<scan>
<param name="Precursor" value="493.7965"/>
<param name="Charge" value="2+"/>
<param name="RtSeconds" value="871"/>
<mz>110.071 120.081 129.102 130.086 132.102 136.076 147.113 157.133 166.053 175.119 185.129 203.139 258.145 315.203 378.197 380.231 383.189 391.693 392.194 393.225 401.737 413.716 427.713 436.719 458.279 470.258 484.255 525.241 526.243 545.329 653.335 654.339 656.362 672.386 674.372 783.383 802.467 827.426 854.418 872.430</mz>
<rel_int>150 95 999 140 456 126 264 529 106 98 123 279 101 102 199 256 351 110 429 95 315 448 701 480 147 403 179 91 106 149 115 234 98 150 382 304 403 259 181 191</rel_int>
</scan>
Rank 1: ALKEGVLEK 98%
Modified residues: none | Chemical formula: C44H79N11O14 | Mass error: -2.4 ppm | Bonds covered: 5 of 8 | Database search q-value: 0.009 | From protein: Pleckstrin homology-like domain family A member 1 (PHLDA1, Q8WV24) | Position in protein: 150-158
Peak annotations: 129.102 -> y1-H2O, 130.086 -> y1-NH3, 147.113 -> y1, 157.133 -> a2, 185.129 -> b2, 258.145 -> y2-H2O, 393.225 -> y7-NH3 2+, 401.737 -> y7 2+, 458.279 -> y8 2+, 545.329 -> y5, 656.362 -> y6-H2O, 674.372 -> y6, 802.467 -> y7

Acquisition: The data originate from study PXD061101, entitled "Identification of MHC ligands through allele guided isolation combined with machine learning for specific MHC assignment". Sample origin: Homo sapiens. No protease was used to prepare these peptides. The peptide ions were fragmented by HCD; the mass spectrometer was Q Exactive.